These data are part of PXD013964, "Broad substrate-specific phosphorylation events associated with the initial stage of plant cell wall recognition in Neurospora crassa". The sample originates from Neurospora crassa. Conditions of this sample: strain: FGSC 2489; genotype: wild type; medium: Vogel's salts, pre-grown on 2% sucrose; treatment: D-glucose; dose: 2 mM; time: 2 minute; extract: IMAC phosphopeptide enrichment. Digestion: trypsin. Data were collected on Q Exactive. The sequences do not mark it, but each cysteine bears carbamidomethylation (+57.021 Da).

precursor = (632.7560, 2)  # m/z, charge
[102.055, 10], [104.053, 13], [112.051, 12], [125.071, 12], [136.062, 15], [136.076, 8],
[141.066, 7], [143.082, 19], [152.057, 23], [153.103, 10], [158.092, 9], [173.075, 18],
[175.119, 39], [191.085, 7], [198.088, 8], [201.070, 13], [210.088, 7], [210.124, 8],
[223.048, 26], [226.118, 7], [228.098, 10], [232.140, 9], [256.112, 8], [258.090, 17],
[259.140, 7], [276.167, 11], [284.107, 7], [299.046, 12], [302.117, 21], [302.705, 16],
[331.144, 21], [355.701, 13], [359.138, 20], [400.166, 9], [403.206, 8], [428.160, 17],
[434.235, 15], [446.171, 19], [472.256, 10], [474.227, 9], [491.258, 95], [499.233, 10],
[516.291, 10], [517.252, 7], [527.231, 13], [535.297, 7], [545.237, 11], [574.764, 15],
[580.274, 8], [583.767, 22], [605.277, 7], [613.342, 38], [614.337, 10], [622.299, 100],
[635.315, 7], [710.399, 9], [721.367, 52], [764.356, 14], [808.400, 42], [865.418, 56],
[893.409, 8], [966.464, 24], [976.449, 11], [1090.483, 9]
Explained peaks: y1 +R = 175.119; y2 +T = 276.167; y4 +GT = 434.235; y5 +G = 491.258; y6 +M = 622.299; y7 +V = 721.367; y8 +S = 808.400; y9 +G = 865.418; y10 +T = 966.464; b2 +S(+79.97)M = 299.046; y1-NH3 = 158.092; y2-NH3 = 259.140; y5-NH3 = 474.227; y6-NH3 = 605.277; b2-H3PO4 = 201.070; b3-H3PO4 = 302.117; b4-H3PO4 = 359.138; b5-H3PO4 = 446.171; b6-H3PO4 = 545.237; prec-H3PO4²⁺ = 583.767; Imm-M = 104.053
Sequences that fit:
- S(+79.97)MTGSVMGGTTR (99%)
Calculated mass: 1263.4989 Da | Bonds covered: 9 of 11 | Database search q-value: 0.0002 | Protein: C2H2 transcription factor RfeC (NCU05285, Q7S912) | Neutral mass: 1263.497 Da